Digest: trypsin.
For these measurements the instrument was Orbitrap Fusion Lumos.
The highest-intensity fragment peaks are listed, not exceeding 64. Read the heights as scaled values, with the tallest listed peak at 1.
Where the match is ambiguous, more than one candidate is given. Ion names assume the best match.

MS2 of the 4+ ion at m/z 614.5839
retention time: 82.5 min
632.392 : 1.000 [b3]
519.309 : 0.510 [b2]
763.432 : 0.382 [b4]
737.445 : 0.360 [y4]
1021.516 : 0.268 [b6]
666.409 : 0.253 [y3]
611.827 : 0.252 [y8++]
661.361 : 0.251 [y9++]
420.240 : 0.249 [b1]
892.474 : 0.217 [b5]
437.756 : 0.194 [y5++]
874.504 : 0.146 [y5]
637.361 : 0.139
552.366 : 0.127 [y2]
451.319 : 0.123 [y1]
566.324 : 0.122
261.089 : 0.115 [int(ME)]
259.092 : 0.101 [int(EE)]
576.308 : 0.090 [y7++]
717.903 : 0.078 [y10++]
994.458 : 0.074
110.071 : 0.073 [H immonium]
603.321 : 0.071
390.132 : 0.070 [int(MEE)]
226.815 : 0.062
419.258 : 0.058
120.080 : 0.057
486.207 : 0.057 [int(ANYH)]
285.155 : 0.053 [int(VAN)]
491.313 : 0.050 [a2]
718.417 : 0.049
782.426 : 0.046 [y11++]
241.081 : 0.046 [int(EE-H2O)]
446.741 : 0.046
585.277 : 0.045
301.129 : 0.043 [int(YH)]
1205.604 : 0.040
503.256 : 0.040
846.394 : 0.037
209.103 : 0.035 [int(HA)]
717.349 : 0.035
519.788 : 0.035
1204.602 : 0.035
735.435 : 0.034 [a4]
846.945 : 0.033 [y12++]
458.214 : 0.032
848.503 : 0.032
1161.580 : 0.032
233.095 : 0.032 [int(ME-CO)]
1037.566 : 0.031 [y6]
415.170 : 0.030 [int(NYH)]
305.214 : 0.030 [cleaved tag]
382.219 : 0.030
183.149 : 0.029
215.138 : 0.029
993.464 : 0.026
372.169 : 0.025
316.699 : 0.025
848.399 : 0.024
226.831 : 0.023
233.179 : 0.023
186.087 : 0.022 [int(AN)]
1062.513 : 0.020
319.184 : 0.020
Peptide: [+304.2071]-DVLMEEIVANYHANTK[+304.2071] 99%
Molecular formula: C96[13C]14H177N23[15N]4O33S | Theoretical neutral mass: 2454.3074 Da | Backbone bonds with an ion: 15 of 15 | Order not shown by the fragments: none
Looks chimeric with: [+304.2071]-NFAPIFEDVAQER (3+, m/z 613.99): y4 503.256 | b2 566.324 | b3 637.361 | y6 717.349 | y7 846.394 | y8 993.464